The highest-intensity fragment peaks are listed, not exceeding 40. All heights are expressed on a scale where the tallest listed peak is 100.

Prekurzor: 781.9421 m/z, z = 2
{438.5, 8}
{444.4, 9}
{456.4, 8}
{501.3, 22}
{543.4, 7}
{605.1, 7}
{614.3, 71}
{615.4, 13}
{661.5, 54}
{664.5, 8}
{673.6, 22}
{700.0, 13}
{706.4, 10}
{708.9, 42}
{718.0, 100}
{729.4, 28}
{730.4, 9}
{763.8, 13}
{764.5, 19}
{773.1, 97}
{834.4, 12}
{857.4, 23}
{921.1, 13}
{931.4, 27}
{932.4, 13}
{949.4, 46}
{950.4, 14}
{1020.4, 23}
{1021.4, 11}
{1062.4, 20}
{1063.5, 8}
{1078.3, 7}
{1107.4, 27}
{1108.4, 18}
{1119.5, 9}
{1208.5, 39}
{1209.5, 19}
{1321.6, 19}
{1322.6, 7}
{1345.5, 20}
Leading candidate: KLLTSYKDLGPEAK, 0.99
Elemental formula: C71H119N17O22 | Neutral mass: 1561.870 Da | Order taken from the database: P11-E12, A13-K14
Assigned peaks: 444.4 y4, 501.3 y5 +G, 614.3 y6 +L, 729.4 y7 +D, 857.4 y8 +K, 1020.4 y9 +Y, 1107.4 y10 +S, 1208.5 y11 +T, 605.1 y11++, 1321.6 y12 +L, 661.5 y12++, 718.0 y13++ +L, 456.4 b4, 543.4 b5 +S, 706.4 b6 +Y, 834.4 b7 +K, 949.4 b8 +D, 1062.4 b9 +L, 1119.5 b10 +G, 1345.5 b12 +PE, 931.4 b8-H2O, 664.5 b12-H2O++, 708.9 b13++ or y13-H2O++, 773.1 p-H2O++, 615.4 y6 iso1, 730.4 y7 iso1, 950.4 b8 iso1, 1021.4 y9 iso1, 1063.5 b9 iso1, 1108.4 y10 iso1, 1209.5 y11 iso1, 1322.6 y12 iso1

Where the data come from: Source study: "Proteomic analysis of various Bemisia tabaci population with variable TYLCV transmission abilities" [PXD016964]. Organism(s): Bemisia tabaci. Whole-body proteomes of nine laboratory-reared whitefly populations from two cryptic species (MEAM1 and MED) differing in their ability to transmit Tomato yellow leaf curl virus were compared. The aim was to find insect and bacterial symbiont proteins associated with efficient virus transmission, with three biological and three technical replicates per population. Sample details: material: whole adult insects; medium: cotton seedlings. Proteolysis was carried out with trypsin. Instrument used: LTQ Orbitrap Velos. Low-resolution MS/MS; allow 0.5 m/z on fragment masses.